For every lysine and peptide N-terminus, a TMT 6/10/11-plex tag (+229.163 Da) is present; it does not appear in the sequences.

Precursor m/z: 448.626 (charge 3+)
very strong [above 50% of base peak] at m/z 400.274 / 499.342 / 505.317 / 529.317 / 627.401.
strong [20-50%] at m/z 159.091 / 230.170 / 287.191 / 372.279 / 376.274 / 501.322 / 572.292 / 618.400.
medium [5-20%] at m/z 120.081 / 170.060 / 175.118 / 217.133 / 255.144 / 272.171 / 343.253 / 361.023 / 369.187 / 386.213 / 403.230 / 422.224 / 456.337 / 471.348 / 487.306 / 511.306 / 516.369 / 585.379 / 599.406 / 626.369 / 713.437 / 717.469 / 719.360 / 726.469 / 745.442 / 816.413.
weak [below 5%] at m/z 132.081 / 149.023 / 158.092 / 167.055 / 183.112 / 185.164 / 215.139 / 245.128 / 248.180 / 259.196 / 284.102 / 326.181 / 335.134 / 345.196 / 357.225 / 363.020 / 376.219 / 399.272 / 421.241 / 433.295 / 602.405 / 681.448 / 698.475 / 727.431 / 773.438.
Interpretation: GLVQVLEK
Conf.: 0.99
Competing matches: n/a
Modifications: only the fixed ones | Calculated monoisotopic mass: 1342.8590 Da | Intensity explained: 53% | Bonds covered: 7 of 7 | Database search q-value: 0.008 | Species: Drosophila melanogaster
Peak assignments:
mz,ion
376.274,y1
505.317,y2
618.400,y3
717.469,y4
287.191,b1
400.274,b2
499.342,b3
627.401,b4
726.469,b5
487.306,y2-18
259.196,a1
372.279,a2
471.348,a3
599.406,a4
698.475,a5
230.170,intact tag

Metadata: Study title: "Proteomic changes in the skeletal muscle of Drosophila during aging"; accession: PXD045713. The origin of the sample is Drosophila melanogaster. Conditions of this sample: run type: fraction series; strain: w1118; material: thorax (skeletal muscle), male; mixed conditions: age 1 week and 8 weeks; fraction: 4. Protease for the digest: trypsin. Acquisition: HCD on Orbitrap Fusion.